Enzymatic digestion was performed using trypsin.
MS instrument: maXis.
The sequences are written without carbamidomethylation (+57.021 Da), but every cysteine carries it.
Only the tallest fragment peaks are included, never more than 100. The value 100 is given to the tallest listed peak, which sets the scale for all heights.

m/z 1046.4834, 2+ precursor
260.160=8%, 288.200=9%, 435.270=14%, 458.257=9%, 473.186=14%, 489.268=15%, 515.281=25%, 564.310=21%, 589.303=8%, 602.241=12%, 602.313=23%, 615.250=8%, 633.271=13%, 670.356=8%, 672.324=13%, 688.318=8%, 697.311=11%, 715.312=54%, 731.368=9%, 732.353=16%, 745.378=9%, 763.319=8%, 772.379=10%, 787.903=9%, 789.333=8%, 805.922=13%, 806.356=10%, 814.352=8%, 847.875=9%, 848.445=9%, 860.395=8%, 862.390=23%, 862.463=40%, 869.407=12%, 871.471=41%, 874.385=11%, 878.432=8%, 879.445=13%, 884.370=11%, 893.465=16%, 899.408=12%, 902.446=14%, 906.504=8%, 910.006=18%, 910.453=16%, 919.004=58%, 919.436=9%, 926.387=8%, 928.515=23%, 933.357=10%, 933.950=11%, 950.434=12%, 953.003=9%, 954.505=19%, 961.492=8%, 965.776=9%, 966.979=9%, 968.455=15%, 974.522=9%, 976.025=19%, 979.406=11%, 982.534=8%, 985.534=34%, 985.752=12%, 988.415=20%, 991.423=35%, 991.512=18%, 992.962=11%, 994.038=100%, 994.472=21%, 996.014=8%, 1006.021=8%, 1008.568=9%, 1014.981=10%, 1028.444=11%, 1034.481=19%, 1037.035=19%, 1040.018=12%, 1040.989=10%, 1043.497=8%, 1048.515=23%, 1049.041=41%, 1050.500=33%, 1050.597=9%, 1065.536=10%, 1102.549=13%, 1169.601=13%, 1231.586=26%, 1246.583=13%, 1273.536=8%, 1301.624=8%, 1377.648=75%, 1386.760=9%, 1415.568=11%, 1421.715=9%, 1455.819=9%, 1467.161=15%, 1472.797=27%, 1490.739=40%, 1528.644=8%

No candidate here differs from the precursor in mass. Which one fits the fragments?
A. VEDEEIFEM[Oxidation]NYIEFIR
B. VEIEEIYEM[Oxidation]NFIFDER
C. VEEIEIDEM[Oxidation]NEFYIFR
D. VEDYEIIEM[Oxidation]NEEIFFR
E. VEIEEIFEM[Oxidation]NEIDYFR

Option A: VEDEEIFEM[Oxidation]NYIEFIR. b and y ions matched to peaks: 13 for A, 0 for B, 1 for C, 1 for D and 0 for E.

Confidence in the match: almost certain, 99%
Fragment matches: y2 = 288.200, y3 = 435.270, y4 = 564.310, y7 = 954.505, y10 = 1377.648, y11 = 1490.739, b4 = 473.186, b5 = 602.241, b6 = 715.312, b7 = 862.390, b8 = 991.423, b11 = 1415.568, b12 = 1528.644, b6-H2O = 697.311